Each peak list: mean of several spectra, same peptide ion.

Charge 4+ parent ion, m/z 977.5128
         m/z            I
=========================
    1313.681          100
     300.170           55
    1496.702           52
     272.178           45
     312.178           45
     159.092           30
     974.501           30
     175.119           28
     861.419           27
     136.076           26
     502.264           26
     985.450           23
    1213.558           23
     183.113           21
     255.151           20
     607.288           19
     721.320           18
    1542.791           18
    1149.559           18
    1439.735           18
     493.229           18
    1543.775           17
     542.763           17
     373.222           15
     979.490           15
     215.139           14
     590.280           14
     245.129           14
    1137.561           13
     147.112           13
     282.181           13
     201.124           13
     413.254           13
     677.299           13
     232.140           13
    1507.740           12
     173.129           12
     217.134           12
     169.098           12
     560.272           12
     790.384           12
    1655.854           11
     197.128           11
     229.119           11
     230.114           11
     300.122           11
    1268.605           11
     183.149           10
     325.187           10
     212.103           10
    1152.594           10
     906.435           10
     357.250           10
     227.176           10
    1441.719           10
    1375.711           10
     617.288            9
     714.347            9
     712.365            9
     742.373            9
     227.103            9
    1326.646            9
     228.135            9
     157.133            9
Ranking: {"SAILGMHAITPRPVAENGQVVIRPMMYLALSYDHR": "probable, 90%"}
Modified residues: none
Elemental formula: C173H280N50O47S3
Explained intensity: 22%
Cleavages seen: 9 of 34
Ion assignments:
136.076,Y immonium
175.119,y(1)
312.178,y(2)
677.299,y(5)
790.384,y(6)
861.419,y(7)
974.501,y(8)
1137.561,y(9)
1268.605,y(10)
1496.702,y(12)

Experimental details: In terms of species, the sample is from Escherichia coli. The peptide ions were fragmented by HCD.